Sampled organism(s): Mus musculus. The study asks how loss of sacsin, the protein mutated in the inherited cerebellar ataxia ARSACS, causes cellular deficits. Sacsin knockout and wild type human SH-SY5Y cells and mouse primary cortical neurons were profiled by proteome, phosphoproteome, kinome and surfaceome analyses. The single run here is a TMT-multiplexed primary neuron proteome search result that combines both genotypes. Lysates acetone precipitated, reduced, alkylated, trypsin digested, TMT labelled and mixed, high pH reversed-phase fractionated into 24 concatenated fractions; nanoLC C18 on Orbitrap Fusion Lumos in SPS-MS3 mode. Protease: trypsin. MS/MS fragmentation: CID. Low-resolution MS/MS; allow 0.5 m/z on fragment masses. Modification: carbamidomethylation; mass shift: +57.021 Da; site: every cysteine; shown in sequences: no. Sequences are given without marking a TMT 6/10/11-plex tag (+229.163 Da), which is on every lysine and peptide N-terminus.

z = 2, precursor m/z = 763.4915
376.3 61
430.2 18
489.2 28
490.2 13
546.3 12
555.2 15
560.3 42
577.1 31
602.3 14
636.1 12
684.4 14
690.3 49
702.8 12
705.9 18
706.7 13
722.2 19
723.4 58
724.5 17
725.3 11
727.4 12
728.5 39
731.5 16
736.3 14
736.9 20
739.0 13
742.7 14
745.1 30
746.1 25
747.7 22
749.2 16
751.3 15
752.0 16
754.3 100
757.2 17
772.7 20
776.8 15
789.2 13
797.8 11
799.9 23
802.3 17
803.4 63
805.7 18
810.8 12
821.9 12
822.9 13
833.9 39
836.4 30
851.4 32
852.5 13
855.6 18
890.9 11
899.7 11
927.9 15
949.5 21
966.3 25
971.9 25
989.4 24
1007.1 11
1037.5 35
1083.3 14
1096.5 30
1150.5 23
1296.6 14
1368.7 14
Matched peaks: {"y1": 376.3, "b2": 430.2, "y2": 489.2, "y3": 560.3, "b3": 577.1, "b4": 690.3, "y4": 723.4, "y4+i": 724.5, "precursor-H2O²⁺": 754.3, "b5": 803.4, "y5": 836.4, "y6": 949.5, "b7": 1037.5, "y7": 1096.5, "b8": 1150.5}
Likeliest peptide: SLFLLYALK (0.99)
PTMs: only the fixed ones
Calculated mass: 1524.9685 Da
Cleavages seen: 7 of 8
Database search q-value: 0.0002
Protein: Bifunctional apoptosis regulator (Bfar, Q8R079)
Residues: 268-276
Species: Mus musculus
Precursor neutral mass: 1524.968 Da
Residues the ladder does not order: S1-L2